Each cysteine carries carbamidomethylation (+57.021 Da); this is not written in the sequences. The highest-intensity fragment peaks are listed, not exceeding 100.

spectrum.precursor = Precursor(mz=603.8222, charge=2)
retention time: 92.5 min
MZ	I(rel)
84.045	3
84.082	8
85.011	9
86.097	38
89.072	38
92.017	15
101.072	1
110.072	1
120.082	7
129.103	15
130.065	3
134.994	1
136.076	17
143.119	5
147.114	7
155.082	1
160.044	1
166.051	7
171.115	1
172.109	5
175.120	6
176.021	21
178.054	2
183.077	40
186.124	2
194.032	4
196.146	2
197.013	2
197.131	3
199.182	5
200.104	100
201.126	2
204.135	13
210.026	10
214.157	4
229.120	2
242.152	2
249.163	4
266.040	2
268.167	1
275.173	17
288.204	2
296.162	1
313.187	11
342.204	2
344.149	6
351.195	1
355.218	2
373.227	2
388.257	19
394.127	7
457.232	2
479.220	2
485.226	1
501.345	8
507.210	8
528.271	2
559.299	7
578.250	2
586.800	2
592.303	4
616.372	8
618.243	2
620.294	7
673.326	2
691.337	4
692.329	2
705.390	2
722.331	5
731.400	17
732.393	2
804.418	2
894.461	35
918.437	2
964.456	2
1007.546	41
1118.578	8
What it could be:
1. AQLYDDILAGK - 99%
PTMs: none; Chemical formula: C54H87N13O18; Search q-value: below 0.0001; Measured neutral mass: 1205.630 Da
Peak annotations: [(84.045, "Q-NH3 immonium"), (84.082, "K-NH3 immonium"), (86.097, "L/I immonium"), (101.072, "Q immonium"), (129.103, "y(1)-H2O"), (136.076, "Y immonium"), (147.114, "y(1)"), (172.109, "a(2)"), (183.077, "b(2)-NH3"), (186.124, "y(2)-H2O"), (200.104, "b(2)"), (201.126, "internal DI-CO"), (204.135, "y(2)"), (214.157, "internal QL-CO"), (229.120, "internal DI"), (242.152, "internal QL"), (275.173, "y(3)"), (296.162, "b(3)-NH3"), (313.187, "b(3)"), (342.204, "internal DIL"), (344.149, "internal DDI"), (388.257, "y(4)"), (394.127, "internal YDD"), (457.232, "internal DDIL"), (501.345, "y(5)"), (507.210, "internal LYDD"), (559.299, "y(10)-H2O(2+)"), (616.372, "y(6)"), (731.400, "y(7)"), (894.461, "y(8)"), (1007.546, "y(9)"), (1118.578, "y(10)-NH3")]

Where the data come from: The digestion used trypsin. The peptides were measured on Q Exactive.